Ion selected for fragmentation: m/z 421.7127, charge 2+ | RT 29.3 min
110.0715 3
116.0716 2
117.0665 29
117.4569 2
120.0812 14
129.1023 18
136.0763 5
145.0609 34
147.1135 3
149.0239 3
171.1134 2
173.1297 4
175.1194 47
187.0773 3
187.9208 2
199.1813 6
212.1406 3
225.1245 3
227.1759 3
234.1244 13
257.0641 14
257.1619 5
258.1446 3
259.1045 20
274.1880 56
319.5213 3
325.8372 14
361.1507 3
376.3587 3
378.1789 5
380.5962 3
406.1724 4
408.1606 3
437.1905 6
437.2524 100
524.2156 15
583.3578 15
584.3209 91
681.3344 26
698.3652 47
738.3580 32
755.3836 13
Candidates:
1. SGNFYVR	99%
Modifications: none
Molecular formula: C38H55N11O11
Calculated monoisotopic mass: 841.4083 Da
Backbone bonds with an ion: 6 of 6
Neutral mass: 841.411 Da
Assigned peaks: 175.1194 y1, 274.1880 y2, 437.2524 y3, 584.3209 y4, 698.3652 y5, 755.3836 y6, 145.0609 b2, 259.1045 b3, 406.1724 b4, 257.1619 y2-NH3, 681.3344 y5-NH3, 738.3580 y6-NH3, 117.0665 a2, 378.1789 a4, 120.0812 imm(F), 136.0763 imm(Y)

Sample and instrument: Species sampled: Homo sapiens. Tandem mass spectra were obtained by HCD.